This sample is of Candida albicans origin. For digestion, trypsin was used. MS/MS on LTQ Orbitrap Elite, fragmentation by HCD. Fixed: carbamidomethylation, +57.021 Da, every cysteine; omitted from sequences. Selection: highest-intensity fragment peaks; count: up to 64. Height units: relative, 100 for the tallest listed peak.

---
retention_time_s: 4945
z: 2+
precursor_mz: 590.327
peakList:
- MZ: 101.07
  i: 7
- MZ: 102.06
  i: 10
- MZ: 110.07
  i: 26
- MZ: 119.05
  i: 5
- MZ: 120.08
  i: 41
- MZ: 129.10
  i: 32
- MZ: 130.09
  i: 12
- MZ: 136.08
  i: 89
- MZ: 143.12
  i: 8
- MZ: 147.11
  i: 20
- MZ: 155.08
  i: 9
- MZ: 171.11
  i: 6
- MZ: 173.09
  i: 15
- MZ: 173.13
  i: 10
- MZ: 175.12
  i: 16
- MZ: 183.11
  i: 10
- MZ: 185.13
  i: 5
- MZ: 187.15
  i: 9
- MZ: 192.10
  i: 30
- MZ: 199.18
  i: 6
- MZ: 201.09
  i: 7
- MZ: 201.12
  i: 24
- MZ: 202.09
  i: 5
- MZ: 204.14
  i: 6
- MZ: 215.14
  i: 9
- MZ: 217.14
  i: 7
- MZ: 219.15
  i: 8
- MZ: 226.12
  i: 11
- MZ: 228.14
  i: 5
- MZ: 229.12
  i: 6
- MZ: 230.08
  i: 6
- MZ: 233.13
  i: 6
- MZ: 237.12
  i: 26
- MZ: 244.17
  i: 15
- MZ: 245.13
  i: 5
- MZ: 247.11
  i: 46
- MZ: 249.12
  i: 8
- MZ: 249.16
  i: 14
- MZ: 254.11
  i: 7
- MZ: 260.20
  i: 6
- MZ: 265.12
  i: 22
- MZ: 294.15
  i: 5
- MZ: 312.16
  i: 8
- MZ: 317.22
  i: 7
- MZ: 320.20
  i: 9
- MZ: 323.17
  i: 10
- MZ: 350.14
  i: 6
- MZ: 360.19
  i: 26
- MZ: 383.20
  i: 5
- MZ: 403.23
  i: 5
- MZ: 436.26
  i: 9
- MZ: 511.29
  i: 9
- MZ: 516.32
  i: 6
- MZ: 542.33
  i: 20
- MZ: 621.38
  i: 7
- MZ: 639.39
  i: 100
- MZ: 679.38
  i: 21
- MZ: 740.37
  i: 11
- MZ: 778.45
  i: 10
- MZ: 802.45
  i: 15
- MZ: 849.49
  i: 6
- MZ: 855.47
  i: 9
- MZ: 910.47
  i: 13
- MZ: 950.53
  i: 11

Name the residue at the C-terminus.
Lysine (K)

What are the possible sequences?
YTLYPPQLGK
How sure: high, 99%
Competing matches: nothing close

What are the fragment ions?
147.11 = y1, 204.14 = y2, 317.22 = y3, 542.33 = y5, 639.39 = y6, 320.20 = y6^2+, 802.45 = y7, 265.12 = b2, 129.10 = y1-H2O, 130.09 = y1-NH3, 247.11 = b2-H2O, 360.19 = b3-H2O, 237.12 = a2, 143.12 = LG-CO internal, 171.11 = LG internal, 187.15 = TL-CO internal, 215.14 = TL internal, 226.12 = PQ internal, 323.17 = PPQ internal, 436.26 = PPQL internal, 101.07 = imm(Q), 136.08 = imm(Y)